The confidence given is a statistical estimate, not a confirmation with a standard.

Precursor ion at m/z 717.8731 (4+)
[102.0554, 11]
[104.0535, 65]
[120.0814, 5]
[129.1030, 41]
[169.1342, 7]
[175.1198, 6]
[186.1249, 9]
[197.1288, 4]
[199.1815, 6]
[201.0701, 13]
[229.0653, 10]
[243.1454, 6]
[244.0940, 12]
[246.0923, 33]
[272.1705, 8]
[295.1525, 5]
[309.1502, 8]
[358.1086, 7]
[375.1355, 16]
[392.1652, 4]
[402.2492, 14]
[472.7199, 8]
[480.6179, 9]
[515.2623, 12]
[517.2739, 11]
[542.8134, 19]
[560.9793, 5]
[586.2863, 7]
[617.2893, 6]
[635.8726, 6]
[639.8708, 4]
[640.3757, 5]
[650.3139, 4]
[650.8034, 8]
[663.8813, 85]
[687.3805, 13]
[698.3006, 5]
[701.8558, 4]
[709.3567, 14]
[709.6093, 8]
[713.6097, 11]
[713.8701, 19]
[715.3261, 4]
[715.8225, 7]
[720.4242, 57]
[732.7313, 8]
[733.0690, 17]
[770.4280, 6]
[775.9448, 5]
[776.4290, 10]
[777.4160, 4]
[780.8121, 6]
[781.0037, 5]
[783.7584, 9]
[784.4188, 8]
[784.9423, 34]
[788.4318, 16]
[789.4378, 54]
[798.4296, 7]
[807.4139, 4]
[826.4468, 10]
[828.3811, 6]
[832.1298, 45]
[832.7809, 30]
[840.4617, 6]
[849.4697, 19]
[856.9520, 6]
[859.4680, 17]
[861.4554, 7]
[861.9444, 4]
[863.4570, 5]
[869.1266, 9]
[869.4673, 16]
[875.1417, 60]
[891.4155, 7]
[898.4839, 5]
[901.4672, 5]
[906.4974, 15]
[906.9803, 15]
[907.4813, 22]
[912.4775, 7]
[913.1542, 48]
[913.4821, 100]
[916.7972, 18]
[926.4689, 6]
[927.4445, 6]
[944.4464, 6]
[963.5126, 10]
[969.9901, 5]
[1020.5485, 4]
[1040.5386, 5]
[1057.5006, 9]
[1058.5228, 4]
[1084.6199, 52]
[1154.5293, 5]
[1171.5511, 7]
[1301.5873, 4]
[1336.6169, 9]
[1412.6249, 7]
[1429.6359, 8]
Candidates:
1) MNEQGLRDLNEEIGGKPKATGLDQVR (0.99)
Formula: C119H202N38O42S
Calculated monoisotopic mass: 2867.4560 Da
Explained intensity: 68%
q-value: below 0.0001
Order taken from the database: G14-K16, P17-K18, G21-L22, Q24-V25
Labelled peaks: 175.1198 (y1), 402.2492 (y3), 517.2739 (y4), 687.3805 (y6), 788.4318 (y7), 859.4680 (y8), 1084.6199 (y10), 542.8134 (y10++), 663.8813 (y13++), 720.4242 (y14++), 480.6179 (y14+++), 784.9423 (y15++), 849.4697 (y16++), 906.4974 (y17++), 1020.5485 (y19++), 732.7313 (y20+++), 770.4280 (y21+++), 789.4378 (y22+++), 832.1298 (y23+++), 875.1417 (y24+++), 913.1542 (y25+++), 246.0923 (b2), 375.1355 (b3), 472.7199 (b8++), 1057.5006 (b9), 1171.5511 (b10), 586.2863 (b10++), 650.8034 (b11++), 1429.6359 (b12), 715.3261 (b12++), 775.9448 (y15-H2O++), 776.4290 (y15-NH3++), 840.4617 (y16-H2O++), 229.0653 (b2-NH3), 358.1086 (b3-NH3), 1154.5293 (b10-NH3), 1412.6249 (b12-NH3), 713.6097 (precursor-NH3++++), 186.1249 (internal GK), 243.1454 (internal GGK), 244.0940 (internal NE), 102.0554 (Imm-E), 104.0535 (Imm-M), 715.8225 (b12++ iso1), 733.0690 (y20+++ iso1), 913.4821 (y25+++ iso1)

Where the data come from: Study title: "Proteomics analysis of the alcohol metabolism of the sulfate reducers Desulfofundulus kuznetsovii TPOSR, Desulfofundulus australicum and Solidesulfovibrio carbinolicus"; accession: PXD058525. Experimental condition: material: cells; genotype: wild type; treatment: electron donor: ethanol; dose: 20 mM; medium: sulfate basal medium with cobalt and vitamin B12; time: mid-exponential phase. The proteins underwent trypsin digestion. Recorded with HCD fragmentation (instrument: Orbitrap Exploris 480).